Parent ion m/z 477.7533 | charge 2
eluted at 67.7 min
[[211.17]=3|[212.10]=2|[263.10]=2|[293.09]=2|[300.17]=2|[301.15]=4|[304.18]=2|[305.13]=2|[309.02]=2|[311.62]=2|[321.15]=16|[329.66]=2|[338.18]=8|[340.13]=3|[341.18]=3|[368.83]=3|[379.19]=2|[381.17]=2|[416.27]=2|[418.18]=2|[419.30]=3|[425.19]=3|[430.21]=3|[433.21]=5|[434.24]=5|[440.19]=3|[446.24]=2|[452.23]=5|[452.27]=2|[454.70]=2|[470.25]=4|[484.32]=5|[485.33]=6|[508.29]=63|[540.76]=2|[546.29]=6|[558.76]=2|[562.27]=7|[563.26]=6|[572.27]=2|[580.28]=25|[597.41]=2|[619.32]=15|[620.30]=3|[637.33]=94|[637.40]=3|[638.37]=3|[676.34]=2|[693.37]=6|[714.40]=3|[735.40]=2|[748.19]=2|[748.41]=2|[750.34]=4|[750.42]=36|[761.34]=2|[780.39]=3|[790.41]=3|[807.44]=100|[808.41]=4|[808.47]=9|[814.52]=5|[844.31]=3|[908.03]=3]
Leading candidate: FGIEGLYR
Match probability: 0.99
Other contenders: none
Modifications: none
Calculated mass: 953.4971 Da
Precursor mass error: -5.3 ppm
Matched intensity: 64%
Backbone bonds with an ion: 6 of 7
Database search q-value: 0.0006
Protein: Mitochondrial fusion and transport protein ugo1 (ugo1, Q9UTF8)
Location: 386-393
Protein's organism: Schizosaccharomyces pombe
Residues whose order the peaks leave open: G5-L6
Peak annotations: 807.44: y7 | 637.33: y5 | 508.29: y4 | 750.42: y6 | 321.15: y2-17 | 619.32: y5-18 | 338.18: y2 | 434.24: y3-17 | 620.30: y5-17 | 780.39: b7 | 790.41: y7-17 | 300.17: b3-18

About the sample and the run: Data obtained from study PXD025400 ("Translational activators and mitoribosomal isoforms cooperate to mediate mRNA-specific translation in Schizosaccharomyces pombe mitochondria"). The sample comes from Schizosaccharomyces pombe 927. The proteins underwent trypsin digestion. Acquired on timsTOF Pro.